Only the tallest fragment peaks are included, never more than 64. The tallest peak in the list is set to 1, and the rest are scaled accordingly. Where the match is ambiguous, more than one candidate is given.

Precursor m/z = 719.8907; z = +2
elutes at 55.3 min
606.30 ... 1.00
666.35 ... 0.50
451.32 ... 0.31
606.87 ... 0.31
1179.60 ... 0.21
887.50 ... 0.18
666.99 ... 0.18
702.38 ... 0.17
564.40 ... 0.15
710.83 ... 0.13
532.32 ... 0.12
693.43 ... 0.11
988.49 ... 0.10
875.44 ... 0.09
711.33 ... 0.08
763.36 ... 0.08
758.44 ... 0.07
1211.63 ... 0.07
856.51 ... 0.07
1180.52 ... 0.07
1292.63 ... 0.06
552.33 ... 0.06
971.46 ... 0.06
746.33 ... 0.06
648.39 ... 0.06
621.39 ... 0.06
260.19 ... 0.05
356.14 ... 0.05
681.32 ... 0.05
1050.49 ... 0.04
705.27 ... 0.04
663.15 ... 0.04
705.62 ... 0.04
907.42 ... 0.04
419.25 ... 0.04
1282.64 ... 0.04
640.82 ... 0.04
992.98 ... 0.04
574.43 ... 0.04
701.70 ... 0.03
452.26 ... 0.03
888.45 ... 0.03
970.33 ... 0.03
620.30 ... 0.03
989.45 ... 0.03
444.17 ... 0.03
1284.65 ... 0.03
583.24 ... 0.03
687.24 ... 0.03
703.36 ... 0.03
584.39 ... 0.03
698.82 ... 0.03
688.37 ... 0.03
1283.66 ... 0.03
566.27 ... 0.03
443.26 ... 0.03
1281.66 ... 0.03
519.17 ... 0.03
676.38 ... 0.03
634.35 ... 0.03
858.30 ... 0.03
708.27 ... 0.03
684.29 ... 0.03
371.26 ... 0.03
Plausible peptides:
  NLPEEYELK[TMTpro] (prob. 99%)
Modifications: a TMTpro tag on K9
Precursor error: -0.5 ppm
Cleavages seen: 5 of 8
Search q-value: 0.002
Protein: DNA mismatch repair protein Msh6 (MSH6, P52701)
Measured neutral mass: 1437.767 Da
Order not fixed by the main ion series: N1-L2, P3-E5
Interpreted peaks: 451.32 (y1) | 564.40 (y2) | 693.43 (y3) | 856.51 (y4) | 1211.63 (y7) | 606.30 (y7++) | 583.24 (b5) | 746.33 (b6) | 875.44 (b7) | 988.49 (b8) | 676.38 (y3-NH3) | 566.27 (b5-NH3) | 858.30 (b7-NH3) | 971.46 (b8-NH3) | 710.83 (p-H2O++) | 452.26 (y1 iso1) | 989.45 (b8 iso1)

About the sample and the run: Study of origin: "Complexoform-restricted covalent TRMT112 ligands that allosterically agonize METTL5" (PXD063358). Sample species: Homo sapiens. Experimental condition: strain: Ramos; material: cells; extract: streptavidin enrichment of probe-labelled proteins (protein-directed ABPP); method: TMT multiplex, MS3, Orbitrap; multiplexed conditions: DMSO or competitors FWG-1A, FWG-1B, FWG-2A, FWG-2B (50 µM, 3 h) followed by alkyne probes FWG-3A, FWG-3B, FWG-4A, FWG-4B (10 µM, 1 h); fraction: 04. The proteins were cleaved with trypsin. Fragment ions were generated by CID. MS2 resolution: low (0.5 m/z tolerance).